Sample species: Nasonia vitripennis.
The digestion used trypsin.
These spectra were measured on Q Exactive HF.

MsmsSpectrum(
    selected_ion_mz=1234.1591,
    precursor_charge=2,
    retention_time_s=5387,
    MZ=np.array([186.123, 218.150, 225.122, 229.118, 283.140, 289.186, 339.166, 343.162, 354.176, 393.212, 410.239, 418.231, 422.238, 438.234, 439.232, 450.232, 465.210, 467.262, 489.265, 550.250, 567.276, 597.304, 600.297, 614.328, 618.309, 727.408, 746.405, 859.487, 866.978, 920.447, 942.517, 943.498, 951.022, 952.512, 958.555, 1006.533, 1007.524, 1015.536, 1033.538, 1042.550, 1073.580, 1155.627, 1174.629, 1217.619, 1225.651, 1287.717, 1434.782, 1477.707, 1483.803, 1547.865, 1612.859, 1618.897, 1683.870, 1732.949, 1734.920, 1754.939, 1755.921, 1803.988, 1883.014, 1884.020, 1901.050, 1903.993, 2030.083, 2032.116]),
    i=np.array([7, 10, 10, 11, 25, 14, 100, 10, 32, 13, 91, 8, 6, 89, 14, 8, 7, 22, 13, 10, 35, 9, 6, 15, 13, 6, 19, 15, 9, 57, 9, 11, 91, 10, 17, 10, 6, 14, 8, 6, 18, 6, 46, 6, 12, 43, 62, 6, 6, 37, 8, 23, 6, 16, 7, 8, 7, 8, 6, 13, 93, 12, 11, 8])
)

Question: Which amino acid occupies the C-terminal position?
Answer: Lysine, K.

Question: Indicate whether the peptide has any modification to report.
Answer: Yes. What should be reported: cyclisation to pyroglutamate on the N-terminus.

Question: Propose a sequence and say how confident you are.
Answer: (pyro)-QINVEPANALFLTDVIKEAEAAK
Certainty: 0.99

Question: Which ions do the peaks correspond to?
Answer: 218.150 y2; 289.186 y3; 418.231 y4; 489.265 y5; 618.309 y6; 746.405 y7; 859.487 y8; 958.555 y9; 1073.580 y10; 1174.629 y11; 1287.717 y12; 1434.782 y13; 1547.865 y14; 1618.897 y15; 1732.949 y16; 866.978 y16²⁺; 1803.988 y17; 1901.050 y18; 951.022 y18²⁺; 2030.083 y19; 1015.536 y19²⁺; 225.122 b2; 339.166 b3; 438.234 b4; 567.276 b5; 920.447 b9; 1033.538 b10; 600.297 y6-H2O; 1883.014 y18-H2O; 1884.020 y18-NH3; 942.517 y18-NH3²⁺; 1006.533 y19-H2O²⁺; 550.250 b5-NH3; 410.239 a4; 1225.651 p-NH3²⁺; 229.118 int VE; 283.140 int PAN; 343.162 int NVE; 354.176 int PANA; 467.262 int PANAL; 614.328 int PANALF

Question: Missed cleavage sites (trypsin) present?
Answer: Missed sites: 1, after K17.